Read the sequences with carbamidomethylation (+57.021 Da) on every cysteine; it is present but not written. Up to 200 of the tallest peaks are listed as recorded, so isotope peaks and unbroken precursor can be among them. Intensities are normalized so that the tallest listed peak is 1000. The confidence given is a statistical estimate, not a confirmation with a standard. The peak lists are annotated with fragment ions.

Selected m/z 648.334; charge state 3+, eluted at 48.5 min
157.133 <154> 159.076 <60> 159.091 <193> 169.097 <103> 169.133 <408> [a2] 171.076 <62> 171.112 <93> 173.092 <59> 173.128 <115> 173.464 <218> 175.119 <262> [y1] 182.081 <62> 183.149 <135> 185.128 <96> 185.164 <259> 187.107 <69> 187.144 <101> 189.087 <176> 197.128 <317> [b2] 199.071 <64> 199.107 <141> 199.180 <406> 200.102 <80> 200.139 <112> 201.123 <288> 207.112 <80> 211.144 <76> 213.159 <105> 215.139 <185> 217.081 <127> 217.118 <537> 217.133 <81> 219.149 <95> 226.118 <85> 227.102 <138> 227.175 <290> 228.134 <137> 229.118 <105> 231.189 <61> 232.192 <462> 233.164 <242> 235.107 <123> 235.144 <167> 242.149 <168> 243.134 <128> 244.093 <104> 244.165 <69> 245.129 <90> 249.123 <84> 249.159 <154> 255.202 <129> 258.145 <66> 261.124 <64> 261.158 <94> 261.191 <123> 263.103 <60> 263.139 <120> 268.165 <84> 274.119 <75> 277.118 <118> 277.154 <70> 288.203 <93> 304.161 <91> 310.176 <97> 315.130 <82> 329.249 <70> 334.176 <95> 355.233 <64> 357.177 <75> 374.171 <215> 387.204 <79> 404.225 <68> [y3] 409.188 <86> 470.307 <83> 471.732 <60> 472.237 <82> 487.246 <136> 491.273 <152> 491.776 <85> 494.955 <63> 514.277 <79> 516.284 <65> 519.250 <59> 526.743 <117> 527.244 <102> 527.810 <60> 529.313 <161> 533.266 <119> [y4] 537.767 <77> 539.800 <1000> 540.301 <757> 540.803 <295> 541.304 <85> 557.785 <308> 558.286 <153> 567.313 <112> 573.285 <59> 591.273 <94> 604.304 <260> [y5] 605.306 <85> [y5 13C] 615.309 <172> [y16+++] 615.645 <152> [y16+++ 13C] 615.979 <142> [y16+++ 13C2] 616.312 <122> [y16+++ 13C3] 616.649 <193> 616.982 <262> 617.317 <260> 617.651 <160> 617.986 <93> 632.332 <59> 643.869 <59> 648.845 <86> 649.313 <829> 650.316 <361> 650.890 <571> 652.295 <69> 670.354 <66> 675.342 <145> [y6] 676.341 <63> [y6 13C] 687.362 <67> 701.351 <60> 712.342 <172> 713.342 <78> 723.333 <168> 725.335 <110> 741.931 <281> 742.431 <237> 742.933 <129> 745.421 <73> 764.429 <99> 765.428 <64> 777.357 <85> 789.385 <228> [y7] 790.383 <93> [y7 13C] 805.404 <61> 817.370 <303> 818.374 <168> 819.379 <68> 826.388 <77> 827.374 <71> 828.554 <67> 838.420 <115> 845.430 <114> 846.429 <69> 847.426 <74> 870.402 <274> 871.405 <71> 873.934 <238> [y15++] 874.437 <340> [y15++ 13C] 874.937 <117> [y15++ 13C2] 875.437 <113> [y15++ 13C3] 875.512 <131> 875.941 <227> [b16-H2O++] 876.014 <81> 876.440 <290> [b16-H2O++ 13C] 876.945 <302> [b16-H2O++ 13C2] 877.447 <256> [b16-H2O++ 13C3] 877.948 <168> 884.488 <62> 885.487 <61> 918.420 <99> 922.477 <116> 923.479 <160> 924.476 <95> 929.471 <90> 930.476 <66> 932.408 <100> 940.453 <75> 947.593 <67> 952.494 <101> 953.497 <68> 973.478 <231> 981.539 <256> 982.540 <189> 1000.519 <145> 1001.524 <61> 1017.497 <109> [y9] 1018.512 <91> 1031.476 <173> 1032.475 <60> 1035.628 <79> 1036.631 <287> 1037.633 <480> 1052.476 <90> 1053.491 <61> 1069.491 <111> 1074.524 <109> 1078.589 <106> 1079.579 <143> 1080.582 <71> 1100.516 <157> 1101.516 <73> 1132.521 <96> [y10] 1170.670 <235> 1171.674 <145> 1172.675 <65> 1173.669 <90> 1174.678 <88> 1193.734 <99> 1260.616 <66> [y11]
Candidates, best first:
* VPPFEIKDDINAAEQTR, 0.99
Share of listed intensity explained: 16% | Precursor neutral mass: 1941.980 Da | Stretches of unproven order: P3-I6, D9-I10, Q15-T16

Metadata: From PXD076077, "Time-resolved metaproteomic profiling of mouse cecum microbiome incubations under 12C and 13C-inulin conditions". Digestion protease: trypsin. Instrument = Orbitrap Fusion; fragmentation = HCD.